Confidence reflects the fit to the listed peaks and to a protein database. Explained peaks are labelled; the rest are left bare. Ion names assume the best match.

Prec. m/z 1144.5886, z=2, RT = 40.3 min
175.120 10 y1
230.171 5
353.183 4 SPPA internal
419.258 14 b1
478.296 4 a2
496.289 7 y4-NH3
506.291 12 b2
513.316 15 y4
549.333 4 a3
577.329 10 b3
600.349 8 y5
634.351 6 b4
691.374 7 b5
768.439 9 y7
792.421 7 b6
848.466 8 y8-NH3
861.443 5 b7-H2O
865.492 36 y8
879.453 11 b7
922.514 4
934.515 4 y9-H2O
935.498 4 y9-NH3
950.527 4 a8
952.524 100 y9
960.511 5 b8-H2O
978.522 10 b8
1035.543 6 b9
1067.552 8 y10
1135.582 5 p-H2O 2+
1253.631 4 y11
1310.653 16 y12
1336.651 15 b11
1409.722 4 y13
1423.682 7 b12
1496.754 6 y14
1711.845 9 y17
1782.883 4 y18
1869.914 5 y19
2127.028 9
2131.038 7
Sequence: [TMTpro]-NSAGGTSVGWDSPPASPLQR (firm, 99%)
Molecular formula: C92[13C]7H155N27[15N]2O33 | Precursor mass error: +4.8 ppm | Share of listed intensity explained: 94% | From protein: Alpha-1-syntrophin (Snta1, Q61234)

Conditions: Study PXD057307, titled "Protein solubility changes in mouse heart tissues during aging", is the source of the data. The sample was taken from Mus musculus. Conditions of this sample: material: heart tissue; fraction: 31. Digest: trypsin. Recorded with HCD fragmentation (instrument: Q Exactive HF).